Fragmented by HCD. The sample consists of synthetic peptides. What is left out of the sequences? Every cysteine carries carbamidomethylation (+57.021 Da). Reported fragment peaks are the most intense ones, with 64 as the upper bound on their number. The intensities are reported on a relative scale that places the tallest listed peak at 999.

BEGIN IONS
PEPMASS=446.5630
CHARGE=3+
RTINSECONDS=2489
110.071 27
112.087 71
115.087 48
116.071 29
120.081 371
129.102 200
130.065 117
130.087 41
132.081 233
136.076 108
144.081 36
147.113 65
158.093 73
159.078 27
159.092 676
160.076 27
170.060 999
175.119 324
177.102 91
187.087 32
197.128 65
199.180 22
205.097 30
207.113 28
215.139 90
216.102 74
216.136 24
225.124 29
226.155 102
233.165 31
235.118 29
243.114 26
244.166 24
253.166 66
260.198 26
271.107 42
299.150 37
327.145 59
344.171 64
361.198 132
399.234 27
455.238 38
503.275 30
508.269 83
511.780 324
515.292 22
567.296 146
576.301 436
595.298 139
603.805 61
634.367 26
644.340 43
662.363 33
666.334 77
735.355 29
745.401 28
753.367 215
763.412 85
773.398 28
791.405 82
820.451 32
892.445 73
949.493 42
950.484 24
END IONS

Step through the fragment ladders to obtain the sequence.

The precursor ion (m/z 446.5630, charge 3+) has a neutral mass of 1336.667 Da.

Starting from water plus a proton (19.018), the y series reads from the C-terminus:
y1 175.119: +156.101 = R
y2 361.198: +186.079 = W
y3 508.269: +147.071 = F
y4 595.298: +87.029 = S
y5 666.334: +71.036 = A
y6 753.367: +87.033 = S
The gap from the last y ion to the whole peptide (MH+) is 584.31, which corresponds to a stretch of undetermined residues

Reading, N- to C-terminus: <584.31>SASFWR (unresolved stretches are given as masses).

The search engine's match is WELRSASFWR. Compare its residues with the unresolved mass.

584.31 Da is WELR, whose residues add up to 584.307.
Its calculated mass is 1336.668 Da, and the precursor gives 1336.667.

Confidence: almost certain
Assigned peaks:
y1	175.119
y2	361.198
y3	508.269
y4	595.298
y5	666.334
y6	753.367
y7²⁺	455.238
y8²⁺	511.780
y9²⁺	576.301
y1-NH3	158.093
y2-NH3	344.171
y6-H2O	735.355
y7-NH3	892.445
int. SA	159.078
int. ELR	399.234
imm. R-NH3	112.087
imm. F	120.081
imm. W	159.092